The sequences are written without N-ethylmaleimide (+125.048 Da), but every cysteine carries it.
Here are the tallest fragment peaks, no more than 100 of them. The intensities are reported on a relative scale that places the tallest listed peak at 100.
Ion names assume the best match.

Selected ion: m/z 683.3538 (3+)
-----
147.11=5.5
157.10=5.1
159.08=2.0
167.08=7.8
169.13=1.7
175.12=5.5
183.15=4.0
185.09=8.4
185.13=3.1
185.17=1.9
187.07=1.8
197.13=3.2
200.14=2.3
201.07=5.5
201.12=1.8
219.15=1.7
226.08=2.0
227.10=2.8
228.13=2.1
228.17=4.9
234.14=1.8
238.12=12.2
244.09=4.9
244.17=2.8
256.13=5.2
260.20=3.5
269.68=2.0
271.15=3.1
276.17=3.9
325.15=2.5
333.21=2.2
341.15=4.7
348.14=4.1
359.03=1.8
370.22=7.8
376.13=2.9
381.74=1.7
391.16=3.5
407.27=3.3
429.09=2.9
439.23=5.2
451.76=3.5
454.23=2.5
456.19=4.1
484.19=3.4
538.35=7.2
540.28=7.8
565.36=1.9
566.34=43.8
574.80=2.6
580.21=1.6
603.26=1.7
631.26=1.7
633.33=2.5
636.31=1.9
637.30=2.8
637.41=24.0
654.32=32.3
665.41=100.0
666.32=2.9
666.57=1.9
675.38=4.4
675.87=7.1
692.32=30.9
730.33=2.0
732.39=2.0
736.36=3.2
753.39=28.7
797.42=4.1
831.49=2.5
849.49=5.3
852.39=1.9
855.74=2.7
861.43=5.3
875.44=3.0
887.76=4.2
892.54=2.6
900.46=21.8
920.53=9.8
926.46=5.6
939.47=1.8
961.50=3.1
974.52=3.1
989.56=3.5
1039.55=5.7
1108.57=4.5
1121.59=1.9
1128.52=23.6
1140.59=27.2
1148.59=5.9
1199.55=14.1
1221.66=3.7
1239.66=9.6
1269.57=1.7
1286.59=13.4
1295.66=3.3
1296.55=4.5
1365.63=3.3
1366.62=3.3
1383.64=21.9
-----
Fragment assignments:
665.41	b6+
566.34	b5+
654.32	y5+
692.32	y11++
753.39	y6+
637.41	a6+
1128.52	y8+
1383.64	y11+
900.46	y7+
1199.55	y9+
1286.59	y10+
238.12	PSA-H2O internal
920.53	b9+
185.09	PS internal
370.22	b3+
167.08	PS-H2O internal
540.28	y4+
538.35	a5+
1148.59	b10+
175.12	y1+
849.49	b8+
439.23	y3+
256.13	PSA internal
157.10	PS-CO internal
348.14	CF-CO internal
276.17	y2+
451.76	b9-H2O++
484.19	PSAC internal
1366.62	y11-NH3+
1365.63	y11-H2O+
1295.66	b11+
197.13	VP internal
736.36	y6-NH3+
271.15	b2+
376.13	CF internal
637.30	y5-NH3+
574.80	b10++
892.54	a9+
831.49	b8-H2O+
333.21	b6++
730.33	PSACFV internal
159.08	SA internal
636.31	y5-H2O+
234.14	b4++
169.13	VP-CO internal
631.26	PSACF internal
381.74	b7++
1269.57	y10-NH3+
Sequence: NRVPVVPSACFVNTYTR
Est. probability: 99%
Modified residues: only the fixed ones | Elemental formula: C91H142N26O26S | Mass error: +4.2 ppm | Bonds covered: 15 of 16 | Organism: Drosophila melanogaster | Stretches of unproven order: N1-R2

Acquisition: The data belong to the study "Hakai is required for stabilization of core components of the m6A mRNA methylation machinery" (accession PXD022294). Biological source: Drosophila melanogaster. Proteins were subjected to digestion with trypsin. Note that the data were acquired on Q Exactive Plus with HCD fragmentation.